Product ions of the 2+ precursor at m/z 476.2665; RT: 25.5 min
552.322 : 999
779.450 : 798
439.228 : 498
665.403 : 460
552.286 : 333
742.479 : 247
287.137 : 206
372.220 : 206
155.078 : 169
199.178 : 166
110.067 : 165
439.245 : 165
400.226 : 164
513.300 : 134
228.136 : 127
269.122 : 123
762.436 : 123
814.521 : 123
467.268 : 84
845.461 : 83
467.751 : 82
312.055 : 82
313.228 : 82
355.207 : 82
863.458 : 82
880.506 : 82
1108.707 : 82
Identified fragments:
mz,ion
439.228,y3
552.322,y4
665.403,y5
779.450,y6
880.506,y7
287.137,b3
400.226,b4
513.300,b5
762.436,y6-NH3
863.458,y7-NH3
269.122,b3-H2O
467.268,parent-H2O++
467.751,parent-NH3++
228.136,int NL
Assignment: ATNLLYTR
Reliability: high
From protein: DNA protection during starvation protein (dps, P0ABT3)
Protein positions: 11-18
Precursor neutral mass: 950.518 Da

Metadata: The peptides result from digestion with trypsin. Spectra were acquired on TripleTOF 5600.